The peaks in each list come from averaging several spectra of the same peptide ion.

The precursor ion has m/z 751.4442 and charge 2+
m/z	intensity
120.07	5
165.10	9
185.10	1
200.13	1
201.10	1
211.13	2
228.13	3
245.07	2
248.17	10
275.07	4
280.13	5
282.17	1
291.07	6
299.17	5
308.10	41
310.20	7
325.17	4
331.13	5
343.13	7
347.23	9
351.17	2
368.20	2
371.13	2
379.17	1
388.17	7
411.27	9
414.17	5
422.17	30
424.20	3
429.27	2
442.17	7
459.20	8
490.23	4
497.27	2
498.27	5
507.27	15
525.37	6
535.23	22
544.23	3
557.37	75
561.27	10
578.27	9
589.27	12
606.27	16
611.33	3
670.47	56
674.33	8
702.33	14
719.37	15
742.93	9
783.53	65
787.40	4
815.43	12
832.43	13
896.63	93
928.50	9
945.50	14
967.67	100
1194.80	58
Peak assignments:
  248.17 y2 +TK
  347.23 y3 +V
  557.37 y5 +PI
  670.47 y6 +L
  783.53 y7 +L
  896.63 y8 +L
  967.67 y9 +A
  1194.80 y11 +NL
  308.10 b2 +FC[Carbamidomethyl]
  422.17 b3 +N
  535.23 b4 +L
  606.27 b5 +A
  719.37 b6 +L
  832.43 b7 +L
  945.50 b8 +L
  589.27 b5-NH3
  702.33 b6-NH3
  815.43 b7-NH3
  928.50 b8-NH3
  742.93 parent-NH3^2
  228.13 internal NL
  388.17 internal C[Carbamidomethyl]NL
  411.27 internal PIVT
  459.20 internal C[Carbamidomethyl]NLA
Candidate: FC[Carbamidomethyl]NLALLLPIVTK
ID confidence: very strong, 99%
Elemental formula: C71H120N16O17S; Cleavages seen: 9 of 12; From protein: Regulator of microtubule dynamics protein 2 (Rmdn2, Q498D5); Protein positions: 382-394; Stretches of unproven order: F1-C2, P9-I10, T12-K13

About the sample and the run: The material is from Rattus norvegicus. Method used for fragmentation: CID.